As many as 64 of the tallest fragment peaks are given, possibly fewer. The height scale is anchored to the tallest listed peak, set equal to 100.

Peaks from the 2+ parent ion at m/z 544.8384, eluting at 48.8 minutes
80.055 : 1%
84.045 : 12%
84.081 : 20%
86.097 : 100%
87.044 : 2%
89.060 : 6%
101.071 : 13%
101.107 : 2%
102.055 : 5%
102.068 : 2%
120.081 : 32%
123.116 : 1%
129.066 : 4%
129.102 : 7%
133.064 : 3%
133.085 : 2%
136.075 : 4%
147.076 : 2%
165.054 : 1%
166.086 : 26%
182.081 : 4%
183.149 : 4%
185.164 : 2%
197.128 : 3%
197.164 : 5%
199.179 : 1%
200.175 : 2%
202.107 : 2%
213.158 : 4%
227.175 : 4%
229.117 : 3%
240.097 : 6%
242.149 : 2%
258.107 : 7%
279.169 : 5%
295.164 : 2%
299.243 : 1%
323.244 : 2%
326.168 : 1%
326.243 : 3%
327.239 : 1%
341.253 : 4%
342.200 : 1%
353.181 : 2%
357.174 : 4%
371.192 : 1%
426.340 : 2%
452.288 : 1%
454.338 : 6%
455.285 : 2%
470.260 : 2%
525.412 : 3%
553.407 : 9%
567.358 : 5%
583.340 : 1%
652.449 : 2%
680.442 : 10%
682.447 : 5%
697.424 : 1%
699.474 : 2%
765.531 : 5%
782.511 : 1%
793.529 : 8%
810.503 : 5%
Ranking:
1. KVLLVEQLF | near certain
Calculated mass: 1087.6641 Da; Error: -1.7 ppm; Explained intensity: 76%; Organism: Homo sapiens; Precursor neutral mass: 1087.662 Da
Annotated peaks:
166.086,y1
279.169,y2
341.253,b3
454.338,b4
553.407,b5
682.447,b6
810.503,b7
323.244,b3-H2O
101.107,a1
200.175,a2
426.340,a4
525.412,a5
782.511,a7
185.164,internal-VL-CO
199.179,internal-LL-CO
213.158,internal-VL
227.175,internal-LL
229.117,internal-VE
240.097,internal-EQ-H2O
242.149,internal-QL
258.107,internal-EQ
326.243,internal-VLL
342.200,internal-LVE
353.181,internal-EQL-H2O
357.174,internal-VEQ
371.192,internal-EQL
455.285,internal-LLVE
470.260,internal-LVEQ
84.045,Imm-E-H2O
84.081,Imm-K-NH3
86.097,Imm-L/I
101.071,Imm-Q
102.055,Imm-E
120.081,Imm-F

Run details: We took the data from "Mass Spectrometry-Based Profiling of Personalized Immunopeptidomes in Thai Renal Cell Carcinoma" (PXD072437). The specimen is from Homo sapiens. Experimental condition: material: kidney tumour tissue; clinical group: renal cell carcinoma; extract: HLA class I immunopeptides (W6/32 immunoprecipitation); fraction: 9. Take into account that no protease digestion was applied to these peptides. Tandem mass spectra were obtained on Q Exactive HF.